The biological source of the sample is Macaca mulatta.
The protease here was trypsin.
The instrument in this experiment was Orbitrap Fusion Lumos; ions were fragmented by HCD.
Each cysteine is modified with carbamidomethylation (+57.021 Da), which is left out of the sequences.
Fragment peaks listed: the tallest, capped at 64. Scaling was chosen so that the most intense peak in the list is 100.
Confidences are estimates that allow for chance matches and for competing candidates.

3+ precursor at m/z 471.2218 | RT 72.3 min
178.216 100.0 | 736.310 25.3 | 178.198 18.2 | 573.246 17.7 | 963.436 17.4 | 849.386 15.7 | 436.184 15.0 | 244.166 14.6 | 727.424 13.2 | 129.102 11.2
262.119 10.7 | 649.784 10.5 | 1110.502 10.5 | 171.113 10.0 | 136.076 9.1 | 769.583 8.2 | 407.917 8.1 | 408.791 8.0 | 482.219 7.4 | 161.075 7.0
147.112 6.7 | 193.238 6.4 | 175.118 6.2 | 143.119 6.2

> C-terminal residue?
Lysine, K.

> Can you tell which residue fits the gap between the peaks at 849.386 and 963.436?
The residue mass of asparagine (N) is 114.043, which matches the gap of 114.050.

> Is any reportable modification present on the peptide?
No, none to report.

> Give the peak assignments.
147.11 y1 +K | 436.18 y3 +CE | 573.25 y4 +H | 736.31 y5 +Y | 849.39 y6 +I | 963.44 y7 +N | 482.22 y7++ | 1110.50 y8 +F | 649.78 y10++ +GM | 171.11 b2 +LG | 129.10 y1-H2O | 143.12 a2 | 262.12 int FN | 136.08 immonium Y

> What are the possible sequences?
1. LGMFNIYHCEK | 99%

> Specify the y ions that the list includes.
y1, y3, y4, y5, y6, y7, y8 and y10.

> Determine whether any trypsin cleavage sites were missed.
The peptide contains none.